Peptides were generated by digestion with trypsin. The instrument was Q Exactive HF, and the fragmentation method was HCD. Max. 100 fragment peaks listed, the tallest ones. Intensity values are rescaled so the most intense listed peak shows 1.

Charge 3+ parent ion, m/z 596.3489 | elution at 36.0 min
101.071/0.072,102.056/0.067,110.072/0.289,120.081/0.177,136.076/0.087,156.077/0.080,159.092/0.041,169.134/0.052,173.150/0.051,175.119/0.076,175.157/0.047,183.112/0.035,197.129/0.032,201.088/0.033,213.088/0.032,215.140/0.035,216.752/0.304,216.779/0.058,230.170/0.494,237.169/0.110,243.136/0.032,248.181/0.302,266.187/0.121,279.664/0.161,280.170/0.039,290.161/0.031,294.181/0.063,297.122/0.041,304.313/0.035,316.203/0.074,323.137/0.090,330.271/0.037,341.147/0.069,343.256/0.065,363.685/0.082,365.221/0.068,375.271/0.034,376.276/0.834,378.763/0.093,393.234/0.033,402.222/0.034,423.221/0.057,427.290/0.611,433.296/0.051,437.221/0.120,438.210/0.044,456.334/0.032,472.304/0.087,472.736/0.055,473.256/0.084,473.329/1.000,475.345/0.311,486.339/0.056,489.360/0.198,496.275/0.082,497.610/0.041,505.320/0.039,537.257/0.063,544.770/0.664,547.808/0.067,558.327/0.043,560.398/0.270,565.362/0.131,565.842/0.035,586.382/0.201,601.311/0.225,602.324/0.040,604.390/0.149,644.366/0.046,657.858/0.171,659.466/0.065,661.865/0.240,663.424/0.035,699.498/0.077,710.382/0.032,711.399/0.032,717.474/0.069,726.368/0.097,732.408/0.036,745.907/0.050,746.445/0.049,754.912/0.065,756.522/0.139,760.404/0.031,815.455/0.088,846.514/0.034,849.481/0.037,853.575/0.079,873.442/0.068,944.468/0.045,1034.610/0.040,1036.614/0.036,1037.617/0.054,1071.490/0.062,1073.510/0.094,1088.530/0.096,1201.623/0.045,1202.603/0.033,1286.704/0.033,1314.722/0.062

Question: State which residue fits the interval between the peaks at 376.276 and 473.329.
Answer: The match is proline (P): gap 97.053, residue mass 97.053.

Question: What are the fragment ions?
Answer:
159.09	immonium W
230.17	cleaved tag
237.17	y2(2+)
279.66	b3(2+)
376.28	y1
473.33	y2
505.32	y7-H2O(2+)
544.77	b7(2+)
558.33	b3
601.31	b8(2+)
657.86	b9(2+)
699.50	y4
760.40	b4
1071.49	b7-NH3
1088.53	b7
1201.62	b8
1286.70	a9
1314.72	b9

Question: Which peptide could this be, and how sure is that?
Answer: [TMT6plex]-GRDW[Oxidation]NVDLIPK[TMT6plex]
Assignment confidence: 0.90

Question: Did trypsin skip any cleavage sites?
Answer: The enzyme failed to cut after R2, giving a count of 1.

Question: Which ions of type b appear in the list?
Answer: b3, b4, b7, b8 and b9.

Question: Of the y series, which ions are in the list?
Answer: y1, y2 and y4.